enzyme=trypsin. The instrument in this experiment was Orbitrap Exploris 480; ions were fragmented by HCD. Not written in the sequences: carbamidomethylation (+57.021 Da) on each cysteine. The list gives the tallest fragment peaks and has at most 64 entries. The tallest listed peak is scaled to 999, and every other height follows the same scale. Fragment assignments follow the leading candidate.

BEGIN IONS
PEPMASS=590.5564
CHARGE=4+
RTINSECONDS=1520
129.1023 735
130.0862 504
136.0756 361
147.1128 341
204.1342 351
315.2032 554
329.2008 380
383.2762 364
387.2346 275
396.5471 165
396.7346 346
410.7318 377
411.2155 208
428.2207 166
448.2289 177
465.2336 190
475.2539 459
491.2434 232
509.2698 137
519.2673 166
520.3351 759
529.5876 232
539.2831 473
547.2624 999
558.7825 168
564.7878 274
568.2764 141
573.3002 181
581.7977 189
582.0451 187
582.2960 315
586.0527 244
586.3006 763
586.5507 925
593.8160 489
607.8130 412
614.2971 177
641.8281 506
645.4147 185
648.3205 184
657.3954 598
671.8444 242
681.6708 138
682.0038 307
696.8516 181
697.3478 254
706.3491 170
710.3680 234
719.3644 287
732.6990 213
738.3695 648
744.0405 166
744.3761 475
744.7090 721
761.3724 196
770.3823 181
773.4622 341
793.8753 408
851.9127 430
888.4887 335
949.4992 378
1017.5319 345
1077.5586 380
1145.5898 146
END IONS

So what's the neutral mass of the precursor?
It comes to 2358.196 Da, via (m/z − 1.00728) × 4.

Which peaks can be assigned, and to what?
ion	m/z
y1+ +K	147.1128
y2+ +G	204.1342
y7+	773.4622
y7++	387.2346
y8+ +D	888.4887
y9+ +E	1017.5319
y9++	509.2698
y10+ +Q	1145.5898
y10++	573.3002
y11++ +H	641.8281
y11+++	428.2207
y13++ +EQ	770.3823
y14++ +Y	851.9127
y14+++	568.2764
b3+ +LLR	383.2762
b4+ +H	520.3351
b5+ +H	657.3954
b5++	329.2008
b6++ +Y	410.7318
b7+ +E	949.4992
b7++	475.2539
b8+ +Q	1077.5586
b8++	539.2831
b9++ +H	607.8130
b10++ +Q	671.8444
b10+++	448.2289
b11+++ +E	491.2434
b12++ +D	793.8753
b12+++	529.5876
b16+++	681.6708
b17+++ +L	719.3644
b18+++ +G	738.3695
y1-H2O+	129.1023
y1-NH3+	130.0862
y10-NH3++	564.7878
y12-H2O++	696.8516
y12-NH3++	697.3478
y13-H2O++	761.3724
prec-H2O++++	586.0527
prec-NH3++++	586.3006
imm. Y	136.0756
prec-NH3++++ isotope	586.5507
b16+++ isotope	682.0038

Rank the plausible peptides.
LLRHHYEQHQEDQARTLGK (secure, 99%)